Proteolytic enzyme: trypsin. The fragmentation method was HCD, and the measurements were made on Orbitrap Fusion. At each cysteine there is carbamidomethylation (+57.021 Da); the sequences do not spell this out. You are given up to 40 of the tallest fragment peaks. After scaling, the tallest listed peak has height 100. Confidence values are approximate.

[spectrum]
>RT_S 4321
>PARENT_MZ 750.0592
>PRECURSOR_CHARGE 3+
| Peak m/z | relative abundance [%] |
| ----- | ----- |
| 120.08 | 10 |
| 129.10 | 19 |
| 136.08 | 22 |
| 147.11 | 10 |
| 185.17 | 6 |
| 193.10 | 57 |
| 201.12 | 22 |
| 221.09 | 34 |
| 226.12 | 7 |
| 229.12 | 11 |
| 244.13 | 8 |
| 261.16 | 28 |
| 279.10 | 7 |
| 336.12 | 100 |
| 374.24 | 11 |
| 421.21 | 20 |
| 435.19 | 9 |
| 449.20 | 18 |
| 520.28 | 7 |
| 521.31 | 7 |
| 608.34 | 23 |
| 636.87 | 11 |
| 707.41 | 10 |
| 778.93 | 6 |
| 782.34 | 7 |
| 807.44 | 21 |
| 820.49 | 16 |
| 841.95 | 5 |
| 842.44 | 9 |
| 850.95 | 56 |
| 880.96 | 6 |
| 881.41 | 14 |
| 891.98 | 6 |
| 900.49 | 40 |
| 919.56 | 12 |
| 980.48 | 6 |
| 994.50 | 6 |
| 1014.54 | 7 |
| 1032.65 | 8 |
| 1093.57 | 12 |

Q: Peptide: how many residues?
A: 21 amino acid residues.

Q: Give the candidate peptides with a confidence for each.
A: GYDIVSGGTDNHLVLVSFLNK
Estimated probability: 99%
Next best: none in contention

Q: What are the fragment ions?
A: 147.11: y1, 261.16: y2, 374.24: y3, 521.31: y4, 608.34: y5, 707.41: y6, 820.49: y7, 919.56: y8, 1032.65: y9, 778.93: y14++, 807.44: y15++, 850.95: y16++, 900.49: y17++, 1014.54: y19++, 221.09: b2, 336.12: b3, 449.20: b4, 129.10: y1-H2O, 244.13: y2-NH3, 841.95: y16-H2O++, 842.44: y16-NH3++, 891.98: y17-NH3++, 193.10: a2, 421.21: a4, 201.12: internal DI-CO, 229.12: internal DI, 279.10: internal YD, 120.08: imm(F), 136.08: imm(Y)